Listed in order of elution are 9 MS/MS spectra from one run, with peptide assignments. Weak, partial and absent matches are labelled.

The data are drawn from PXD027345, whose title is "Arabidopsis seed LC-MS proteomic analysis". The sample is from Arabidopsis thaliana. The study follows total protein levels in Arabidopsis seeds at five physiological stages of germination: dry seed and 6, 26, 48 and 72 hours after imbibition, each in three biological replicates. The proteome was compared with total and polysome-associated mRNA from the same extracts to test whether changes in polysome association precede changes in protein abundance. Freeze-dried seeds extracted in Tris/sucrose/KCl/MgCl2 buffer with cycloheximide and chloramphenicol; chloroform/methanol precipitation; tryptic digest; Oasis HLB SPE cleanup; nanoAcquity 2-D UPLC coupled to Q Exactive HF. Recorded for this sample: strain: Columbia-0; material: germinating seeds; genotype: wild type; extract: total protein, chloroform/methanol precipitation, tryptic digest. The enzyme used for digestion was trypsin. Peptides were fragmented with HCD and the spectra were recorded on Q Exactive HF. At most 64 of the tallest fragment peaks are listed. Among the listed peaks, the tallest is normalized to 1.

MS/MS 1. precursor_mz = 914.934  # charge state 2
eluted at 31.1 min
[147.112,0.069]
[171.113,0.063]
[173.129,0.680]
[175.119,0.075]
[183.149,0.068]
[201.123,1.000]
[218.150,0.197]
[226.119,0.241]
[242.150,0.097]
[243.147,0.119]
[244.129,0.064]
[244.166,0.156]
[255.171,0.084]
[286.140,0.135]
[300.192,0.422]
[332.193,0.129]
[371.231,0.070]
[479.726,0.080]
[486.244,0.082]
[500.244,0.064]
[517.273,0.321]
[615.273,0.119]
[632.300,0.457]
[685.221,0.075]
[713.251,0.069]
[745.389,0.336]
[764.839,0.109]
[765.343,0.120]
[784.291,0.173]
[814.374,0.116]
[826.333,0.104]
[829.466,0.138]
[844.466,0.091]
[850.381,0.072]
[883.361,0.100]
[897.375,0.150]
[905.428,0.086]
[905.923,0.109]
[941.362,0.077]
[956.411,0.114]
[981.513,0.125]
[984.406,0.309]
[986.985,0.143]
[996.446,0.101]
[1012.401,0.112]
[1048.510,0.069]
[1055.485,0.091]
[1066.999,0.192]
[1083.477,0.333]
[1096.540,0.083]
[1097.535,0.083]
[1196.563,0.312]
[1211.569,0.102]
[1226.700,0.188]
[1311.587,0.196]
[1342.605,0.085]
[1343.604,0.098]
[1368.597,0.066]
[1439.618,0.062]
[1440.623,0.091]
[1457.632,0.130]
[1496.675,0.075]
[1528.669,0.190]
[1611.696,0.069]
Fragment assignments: 218.15 y2 +KA; 332.19 y3 +N; 517.27 y5 +GQ; 632.30 y6 +N(+0.98); 745.39 y7 +L; 981.51 y9 +HV; 1096.54 y10 +D; 1211.57 y11 +D; 1342.61 y12 +M; 1457.63 y13 +D; 1528.67 y14 +A; 764.84 y14 2+; 814.37 y15 2+ +V; 201.12 b2 +SL; 300.19 b3 +V; 371.23 b4 +A; 984.41 b9; 1083.48 b10 +V; 1196.56 b11 +L; 1311.59 b12 +N(+0.98); 1496.68 b14 +GQ; 500.24 y5-NH3; 615.27 y6-NH3; 1439.62 y13-H2O; 173.13 a2; 956.41 a9; 1055.49 a10; 905.43 precursor-H2O 2+; 905.92 precursor-NH3 2+; 171.11 internal VA; 243.15 internal NK; 286.14 internal VAD; 765.34 y14 2+ iso1; 1097.54 y10 iso1; 1343.60 y12 iso1; 1440.62 y13-H2O iso1
Suggested sequence: SLVADMDDHVLN(+0.98)GQNKA with an M+1 precursor
Estimated confidence: 90%
Mods: deamidation on N12

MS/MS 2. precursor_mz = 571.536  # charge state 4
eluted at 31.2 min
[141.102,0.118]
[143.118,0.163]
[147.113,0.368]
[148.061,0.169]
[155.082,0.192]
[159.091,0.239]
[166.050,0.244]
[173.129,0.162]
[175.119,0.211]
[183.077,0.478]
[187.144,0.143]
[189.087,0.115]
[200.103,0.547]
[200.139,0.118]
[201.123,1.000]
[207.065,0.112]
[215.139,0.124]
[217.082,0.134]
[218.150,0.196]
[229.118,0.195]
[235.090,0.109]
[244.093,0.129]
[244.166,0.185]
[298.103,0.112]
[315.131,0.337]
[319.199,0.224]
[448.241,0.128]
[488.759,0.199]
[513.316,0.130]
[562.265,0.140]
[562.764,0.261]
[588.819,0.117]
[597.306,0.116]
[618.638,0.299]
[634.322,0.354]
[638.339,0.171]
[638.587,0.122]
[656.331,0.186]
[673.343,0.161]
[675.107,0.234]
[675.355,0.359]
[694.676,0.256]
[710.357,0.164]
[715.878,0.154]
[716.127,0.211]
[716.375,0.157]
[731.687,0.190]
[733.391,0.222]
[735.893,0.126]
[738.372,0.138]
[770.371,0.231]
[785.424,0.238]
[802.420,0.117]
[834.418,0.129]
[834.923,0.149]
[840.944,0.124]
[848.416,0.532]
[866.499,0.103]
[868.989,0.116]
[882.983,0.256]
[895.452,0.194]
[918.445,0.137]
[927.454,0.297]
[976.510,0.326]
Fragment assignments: 147.11 y1 +K; 218.15 y2 +A; 319.20 y3 +T; 448.24 y4 +E; 634.32 y5 +W; 733.39 y6 +V; 848.42 y7 +D; 976.51 y8 +K; 488.76 y8 2+; 588.82 y10 2+ +TV; 770.37 y13 2+ +TM(+15.99)D; 834.42 y14 2+ +K; 927.45 y16 2+ +GE; 618.64 y16 3+; 656.33 y17 3+ +I; 694.68 y18 3+ +D; 200.10 b2 +AQ; 315.13 b3 +D; 200.14 y2-H2O; 201.12 y2-NH3; 738.37 y13-CH4SO 2+; 802.42 y14-CH4SO 2+; 895.45 y16-CH4SO 2+; 918.45 y16-H2O 2+; 183.08 b2-NH3; 298.10 b3-NH3; 189.09 internal DT-CO; 217.08 internal DT; 229.12 internal DI; 244.09 internal QD; 159.09 immonium W; 834.92 y14 2+ iso1
Suggested sequence: AQDIGEKTM(+15.99)DTVKDVWETAK with an M+2 precursor
Estimated confidence: 99%
Mods: oxidation on M9

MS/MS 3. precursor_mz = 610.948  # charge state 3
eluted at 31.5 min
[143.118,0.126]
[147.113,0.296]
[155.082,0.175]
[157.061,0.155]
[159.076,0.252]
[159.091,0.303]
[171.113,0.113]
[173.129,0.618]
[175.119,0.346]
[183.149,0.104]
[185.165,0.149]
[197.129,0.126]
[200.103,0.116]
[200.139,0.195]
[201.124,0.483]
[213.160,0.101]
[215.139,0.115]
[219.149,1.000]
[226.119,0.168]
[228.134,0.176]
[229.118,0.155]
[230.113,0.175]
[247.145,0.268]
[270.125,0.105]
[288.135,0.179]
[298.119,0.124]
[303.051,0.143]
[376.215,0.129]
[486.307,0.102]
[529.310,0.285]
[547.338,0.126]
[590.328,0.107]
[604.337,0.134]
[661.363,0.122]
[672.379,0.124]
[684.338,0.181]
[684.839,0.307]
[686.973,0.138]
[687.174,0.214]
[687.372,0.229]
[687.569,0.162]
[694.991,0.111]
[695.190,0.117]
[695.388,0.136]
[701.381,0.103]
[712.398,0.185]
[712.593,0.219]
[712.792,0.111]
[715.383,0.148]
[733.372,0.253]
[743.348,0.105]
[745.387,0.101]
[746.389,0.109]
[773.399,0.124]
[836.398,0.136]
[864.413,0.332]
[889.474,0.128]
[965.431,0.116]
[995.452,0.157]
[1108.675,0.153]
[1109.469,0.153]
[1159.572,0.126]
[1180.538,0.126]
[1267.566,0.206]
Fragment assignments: 147.11 y1 +K; 604.34 y5; 733.37 y6 +E; 864.41 y7 +M; 995.45 y8 +M; 1180.54 y10 +AN; 1267.57 y11 +S; 247.15 b2 +FV; 219.15 a2; 159.09 immonium W
Suggested sequence: FVEWSANMMEEEAKK with an M+2 precursor
Estimated confidence: 99%
Mods: none

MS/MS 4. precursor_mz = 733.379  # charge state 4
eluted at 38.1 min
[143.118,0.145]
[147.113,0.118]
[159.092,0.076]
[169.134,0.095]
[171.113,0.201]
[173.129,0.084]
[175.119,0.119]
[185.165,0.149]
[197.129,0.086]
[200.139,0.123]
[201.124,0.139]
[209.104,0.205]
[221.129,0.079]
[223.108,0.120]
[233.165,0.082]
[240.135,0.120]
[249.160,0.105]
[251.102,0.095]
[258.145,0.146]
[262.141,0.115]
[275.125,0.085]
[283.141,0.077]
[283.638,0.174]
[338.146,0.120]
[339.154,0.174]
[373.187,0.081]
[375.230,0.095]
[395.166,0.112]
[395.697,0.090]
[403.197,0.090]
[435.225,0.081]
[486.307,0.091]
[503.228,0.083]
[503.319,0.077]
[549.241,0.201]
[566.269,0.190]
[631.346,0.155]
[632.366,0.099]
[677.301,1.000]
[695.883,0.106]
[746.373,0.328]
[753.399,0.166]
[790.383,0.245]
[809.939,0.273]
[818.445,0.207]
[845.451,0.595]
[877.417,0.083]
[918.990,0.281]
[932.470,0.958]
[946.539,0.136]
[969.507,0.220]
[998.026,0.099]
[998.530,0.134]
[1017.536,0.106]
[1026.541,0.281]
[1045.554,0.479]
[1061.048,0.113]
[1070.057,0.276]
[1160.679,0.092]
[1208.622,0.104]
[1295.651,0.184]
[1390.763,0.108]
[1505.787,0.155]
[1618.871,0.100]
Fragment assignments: 147.11 y1 +K; 262.14 y2 +D; 375.23 y3 +L; 503.32 y4 +K; 632.37 y5 +E; 818.45 y6 +W; 946.54 y7 +K; 1160.68 y9 +TL; 1390.76 y11 +TE; 695.88 y11 2+; 1505.79 y12 +D; 753.40 y12 2+; 1618.87 y13 +L; 809.94 y13 2+; 845.45 y14 2+ +A; 918.99 y15 2+ +F; 969.51 y16 2+ +T; 998.03 y17 2+ +G; 1026.54 y18 2+ +G; 1070.06 y19 2+ +S; 209.10 b2 +AH; 338.15 b3 +E; 395.17 b4 +G; 549.24 b6 +PG; 275.13 b6 2+; 677.30 b7 +Q; 339.15 b7 2+; 790.38 b8 +L; 395.70 b8 2+; 877.42 b9 +S; 1017.54 y18-H2O 2+; 1061.05 y19-H2O 2+; 173.13 internal LS-CO; 201.12 internal LS; 240.14 internal EK-H2O; 258.15 internal EK; 283.14 internal PGQ; 159.09 immonium W; 998.53 y17 2+ iso1
Suggested sequence: AHEGPGQLSGGTFALDTETLKWEKLDK with an M+2 precursor
Estimated confidence: 99%
Mods: none

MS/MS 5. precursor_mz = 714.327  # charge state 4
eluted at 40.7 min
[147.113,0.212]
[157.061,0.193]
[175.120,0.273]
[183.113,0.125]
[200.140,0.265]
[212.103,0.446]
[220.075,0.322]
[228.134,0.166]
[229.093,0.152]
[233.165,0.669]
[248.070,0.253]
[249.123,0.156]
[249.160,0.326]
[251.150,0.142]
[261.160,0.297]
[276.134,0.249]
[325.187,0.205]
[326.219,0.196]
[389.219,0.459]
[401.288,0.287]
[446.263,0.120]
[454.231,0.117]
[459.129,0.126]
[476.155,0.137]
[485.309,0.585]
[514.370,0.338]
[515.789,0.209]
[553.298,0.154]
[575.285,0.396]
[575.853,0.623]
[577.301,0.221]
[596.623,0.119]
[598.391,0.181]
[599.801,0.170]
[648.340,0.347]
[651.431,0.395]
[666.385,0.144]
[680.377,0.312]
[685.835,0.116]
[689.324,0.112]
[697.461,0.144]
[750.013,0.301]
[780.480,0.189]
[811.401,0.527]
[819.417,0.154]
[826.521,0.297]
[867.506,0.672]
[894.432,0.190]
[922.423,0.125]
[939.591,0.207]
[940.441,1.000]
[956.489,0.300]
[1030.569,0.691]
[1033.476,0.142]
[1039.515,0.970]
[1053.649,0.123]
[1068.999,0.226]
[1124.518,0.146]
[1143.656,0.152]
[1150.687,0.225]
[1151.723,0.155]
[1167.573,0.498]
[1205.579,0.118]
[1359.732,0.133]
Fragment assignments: 175.12 y1 +R; 401.29 y3 +LL; 514.37 y4 +I; 651.43 y5 +H; 326.22 y5 2+; 780.48 y6 +E; 867.51 y7 +S; 1030.57 y8 +Y; 515.79 y8 2+; 1143.66 y9 +I; 1359.73 y11 +SE; 894.43 y14 2+ +HC(+57.02)M; 596.62 y14 3+; 1033.48 y16 2+ +YD; 689.32 y16 3+; 1069.00 y17 2+ +A; 248.07 b2 +C(+57.02)S; 476.16 b4 +NN; 1124.52 y18-NH3 2+; 459.13 b4-NH3; 220.08 a2
Suggested sequence: C(+57.02)SNNLQAYDHC(+57.02)MSEIYSEHILLR with an M+1 precursor
Estimated confidence: 98%
Mods: carbamidomethylation on C1 and carbamidomethylation on C11

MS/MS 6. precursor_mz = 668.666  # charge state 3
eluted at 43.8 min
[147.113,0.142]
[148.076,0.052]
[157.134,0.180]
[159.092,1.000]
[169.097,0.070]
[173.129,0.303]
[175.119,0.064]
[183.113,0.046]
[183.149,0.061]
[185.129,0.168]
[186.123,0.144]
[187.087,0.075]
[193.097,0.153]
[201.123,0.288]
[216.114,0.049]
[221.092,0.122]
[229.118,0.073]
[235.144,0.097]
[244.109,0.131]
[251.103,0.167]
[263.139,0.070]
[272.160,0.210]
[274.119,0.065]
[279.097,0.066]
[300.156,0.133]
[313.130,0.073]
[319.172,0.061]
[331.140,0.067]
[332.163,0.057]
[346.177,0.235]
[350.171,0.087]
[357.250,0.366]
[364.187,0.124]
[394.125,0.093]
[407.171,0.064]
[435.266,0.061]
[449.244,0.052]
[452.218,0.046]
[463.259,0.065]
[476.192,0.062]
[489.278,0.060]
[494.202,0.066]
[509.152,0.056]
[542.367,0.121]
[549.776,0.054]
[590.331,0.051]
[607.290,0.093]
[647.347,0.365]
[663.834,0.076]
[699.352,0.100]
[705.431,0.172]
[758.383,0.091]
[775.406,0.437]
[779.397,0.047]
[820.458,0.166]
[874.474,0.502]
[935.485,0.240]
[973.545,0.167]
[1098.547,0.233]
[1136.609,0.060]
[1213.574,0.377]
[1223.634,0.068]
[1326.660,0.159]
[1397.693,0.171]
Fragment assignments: 147.11 y1 +K; 357.25 y3 +PL; 542.37 y4 +K(+57.02); 705.43 y5 +Y; 820.46 y6 +D; 935.49 y7 +D; 1098.55 y8 +Y; 549.78 y8 2+; 1213.57 y9 +D; 1326.66 y10 +L; 663.83 y10 2+; 1397.69 y11 +A; 699.35 y11 2+; 221.09 b2 +YG; 407.17 b3 +W; 494.20 b4 +S; 607.29 b5 +I; 476.19 b4-H2O; 193.10 a2; 157.13 internal IA-CO; 173.13 internal SI-CO; 183.11 internal SI-H2O; 185.13 internal IA; 201.12 internal SI; 216.11 internal GW-CO; 229.12 internal LD; 244.11 internal GW; 251.10 internal DY-CO; 272.16 internal SIA; 274.12 internal WS; 279.10 internal DY; 300.16 internal ALD; 313.13 internal GWS-H2O; 331.14 internal GWS; 394.13 internal DYD; 509.15 internal DYDD; 159.09 immonium W
Suggested sequence: YGWSIALDYDDYK(+57.02)PLK
Estimated confidence: 90%
Mods: carbamidomethylation on K13

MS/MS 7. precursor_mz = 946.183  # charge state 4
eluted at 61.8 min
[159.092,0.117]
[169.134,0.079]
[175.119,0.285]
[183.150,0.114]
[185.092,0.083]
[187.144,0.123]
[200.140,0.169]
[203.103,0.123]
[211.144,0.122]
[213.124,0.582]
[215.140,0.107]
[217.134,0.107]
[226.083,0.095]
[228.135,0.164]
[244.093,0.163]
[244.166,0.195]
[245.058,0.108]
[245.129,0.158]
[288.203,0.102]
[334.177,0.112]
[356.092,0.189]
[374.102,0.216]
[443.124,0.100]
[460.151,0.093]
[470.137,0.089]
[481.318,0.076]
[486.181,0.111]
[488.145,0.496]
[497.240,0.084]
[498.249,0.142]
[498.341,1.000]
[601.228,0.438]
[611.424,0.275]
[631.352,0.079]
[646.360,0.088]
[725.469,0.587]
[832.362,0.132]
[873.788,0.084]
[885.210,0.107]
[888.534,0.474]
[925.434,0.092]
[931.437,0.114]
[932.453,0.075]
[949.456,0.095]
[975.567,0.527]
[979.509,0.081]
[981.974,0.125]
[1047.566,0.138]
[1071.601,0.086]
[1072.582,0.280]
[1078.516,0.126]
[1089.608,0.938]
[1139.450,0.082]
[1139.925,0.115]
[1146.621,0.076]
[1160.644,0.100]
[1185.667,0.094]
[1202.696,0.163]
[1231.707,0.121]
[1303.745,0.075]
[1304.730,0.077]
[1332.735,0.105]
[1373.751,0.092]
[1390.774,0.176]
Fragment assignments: 175.12 y1 +R; 832.36 y6; 931.44 y7 +V; 1078.52 y8 +F; 925.43 b18 2+; 981.97 b19 2+ +I
Suggested sequence: EHGMGAIC(+57.02)NGIALHSPGFIPYC(+57.02)ATFFVFTDYMR with an M+2 precursor
Estimated confidence: 50%
Lower-ranked matches: EHGMGAIC(+57.02)N(+0.98)GIALHSPGFIPYC(+57.02)ATFFVFTDYMR with an M+1 precursor, probability 10%

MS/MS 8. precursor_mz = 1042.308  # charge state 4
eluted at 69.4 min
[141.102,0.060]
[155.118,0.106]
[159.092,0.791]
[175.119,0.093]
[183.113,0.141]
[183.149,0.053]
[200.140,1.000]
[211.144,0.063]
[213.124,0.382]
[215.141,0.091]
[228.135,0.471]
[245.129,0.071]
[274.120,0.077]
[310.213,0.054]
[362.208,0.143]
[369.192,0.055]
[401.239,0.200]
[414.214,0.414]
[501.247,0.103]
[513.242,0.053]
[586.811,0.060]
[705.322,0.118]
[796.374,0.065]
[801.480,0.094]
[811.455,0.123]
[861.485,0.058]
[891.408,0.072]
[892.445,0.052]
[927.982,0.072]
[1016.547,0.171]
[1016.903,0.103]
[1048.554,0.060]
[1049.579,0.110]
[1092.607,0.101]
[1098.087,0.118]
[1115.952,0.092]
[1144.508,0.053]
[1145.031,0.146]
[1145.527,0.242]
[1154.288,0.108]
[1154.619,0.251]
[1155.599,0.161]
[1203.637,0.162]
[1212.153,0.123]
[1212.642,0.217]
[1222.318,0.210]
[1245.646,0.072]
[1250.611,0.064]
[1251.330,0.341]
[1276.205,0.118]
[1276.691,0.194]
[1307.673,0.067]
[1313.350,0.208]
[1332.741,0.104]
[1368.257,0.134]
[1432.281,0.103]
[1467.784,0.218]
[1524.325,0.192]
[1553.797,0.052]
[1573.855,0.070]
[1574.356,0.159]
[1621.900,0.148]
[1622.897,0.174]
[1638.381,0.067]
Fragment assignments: 175.12 y1 +R; 801.48 y7; 401.24 y7 2+; 586.81 y10 2+ +QQD; 892.45 y15 2+; 927.98 y16 2+ +A; 1048.55 y18 2+ +QL; 1098.09 y19 2+ +V; 1155.60 y20 2+ +D; 1212.15 y21 2+ +I; 1276.21 y22 2+ +K; 1332.74 y23 2+ +L; 1368.26 y24 2+ +A; 1432.28 y25 2+ +Q; 1467.78 y26 2+ +A; 1524.33 y27 2+ +I; 1016.55 y27 3+; 1573.86 y28 2+ +V; 1049.58 y28 3+; 1115.95 y30 3+ +AQ; 1154.29 y31 3+ +D; 1251.33 y34 3+ +SGF; 1313.35 y35 3+ +W; 228.14 b2 +NL; 414.21 b3 +W; 501.25 b4 +S; 705.32 b6 +GF; 891.41 b8 +DA; 1222.32 b33 3+; 1154.62 y10-H2O; 1203.64 y21-NH3 2+; 200.14 a2; 274.12 internal WS; 159.09 immonium W; 1574.36 y28 2+ iso1
Suggested sequence: NLWSGFDAQVIAQALKIDVQLAQQLQNQQDSRGNIVR with an M+1 precursor
Estimated confidence: 95%
Mods: none

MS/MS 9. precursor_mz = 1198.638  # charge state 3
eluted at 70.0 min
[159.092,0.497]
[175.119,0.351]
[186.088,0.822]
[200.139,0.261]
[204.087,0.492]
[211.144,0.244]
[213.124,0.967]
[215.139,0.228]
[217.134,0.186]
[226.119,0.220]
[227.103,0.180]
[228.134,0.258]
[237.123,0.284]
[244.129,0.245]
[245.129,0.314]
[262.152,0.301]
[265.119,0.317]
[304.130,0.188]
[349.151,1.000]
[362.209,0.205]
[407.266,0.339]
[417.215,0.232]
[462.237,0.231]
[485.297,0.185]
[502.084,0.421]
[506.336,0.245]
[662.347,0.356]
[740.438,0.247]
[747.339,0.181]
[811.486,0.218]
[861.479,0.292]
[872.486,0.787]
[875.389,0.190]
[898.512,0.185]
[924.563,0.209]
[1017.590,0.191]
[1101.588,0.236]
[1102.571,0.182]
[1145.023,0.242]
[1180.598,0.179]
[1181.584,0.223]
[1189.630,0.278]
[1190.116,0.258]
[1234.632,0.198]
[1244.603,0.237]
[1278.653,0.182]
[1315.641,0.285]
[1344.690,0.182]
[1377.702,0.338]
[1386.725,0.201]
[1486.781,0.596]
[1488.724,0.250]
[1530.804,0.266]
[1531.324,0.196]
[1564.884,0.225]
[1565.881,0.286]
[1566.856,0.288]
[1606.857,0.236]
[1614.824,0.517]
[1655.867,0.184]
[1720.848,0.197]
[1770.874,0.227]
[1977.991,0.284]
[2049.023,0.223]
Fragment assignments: 662.35 y7; 872.49 y9 +PI; 1101.59 y11 +TQ; 1377.70 y13 +FE; 1720.85 y16 +DID; 1977.99 y19 +GTV; 2049.02 y20 +A; 1486.78 y29 2+; 186.09 b2 +AN; 349.15 b3 +Y; 462.24 b4 +L; 244.13 y5-NH3 2+; 407.27 internal PPLV; 506.34 internal PPLVV
Suggested sequence: ANYLASPPLVVAYALAGTVDIDFETQPIGTGKDGK with an M+2 precursor
Estimated confidence: 90%
Mods: none
Species: Arabidopsis thaliana